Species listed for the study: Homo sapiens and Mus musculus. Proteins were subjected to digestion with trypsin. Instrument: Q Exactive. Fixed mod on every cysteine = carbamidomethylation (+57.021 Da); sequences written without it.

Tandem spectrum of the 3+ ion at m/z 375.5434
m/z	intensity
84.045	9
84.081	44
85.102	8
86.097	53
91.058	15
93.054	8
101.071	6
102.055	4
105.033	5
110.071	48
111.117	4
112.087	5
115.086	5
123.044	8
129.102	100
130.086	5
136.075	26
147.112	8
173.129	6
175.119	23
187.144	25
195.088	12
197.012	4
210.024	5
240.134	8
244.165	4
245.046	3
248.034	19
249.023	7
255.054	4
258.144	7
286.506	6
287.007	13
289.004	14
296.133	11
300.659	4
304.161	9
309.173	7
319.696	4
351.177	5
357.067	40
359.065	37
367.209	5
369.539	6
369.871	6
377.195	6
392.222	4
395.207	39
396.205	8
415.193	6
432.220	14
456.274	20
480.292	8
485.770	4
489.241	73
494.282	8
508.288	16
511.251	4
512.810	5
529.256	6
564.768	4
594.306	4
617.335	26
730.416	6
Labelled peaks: [(175.119, "y1 +R"), (304.161, "y2 +E"), (432.220, "y3 +Q"), (489.241, "y4 +G"), (617.335, "y5 +K"), (309.173, "y5^2+"), (730.416, "y6 +I"), (494.282, "y9^2+ +GTV"), (195.088, "b2 +HG"), (296.133, "b3 +T"), (395.207, "b4 +V"), (508.288, "b5 +I"), (415.193, "y3-NH3"), (300.659, "y5-NH3^2+"), (485.770, "y9-NH3^2+"), (377.195, "b4-H2O"), (367.209, "a4"), (480.292, "a5"), (369.539, "precursor-H2O^3+"), (369.871, "precursor-NH3^3+"), (240.134, "int. GTV-H2O"), (258.144, "int. GTV"), (84.045, "immonium E-H2O"), (84.081, "immonium K-NH3"), (86.097, "immonium L/I"), (101.071, "immonium Q"), (102.055, "immonium E"), (110.071, "immonium H"), (112.087, "immonium R-NH3")]
Sequence: HGTVIKGQER
Chance of being right: 99%
Elemental formula: C47H81N17O15
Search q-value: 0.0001
Order not fixed by the main ion series: none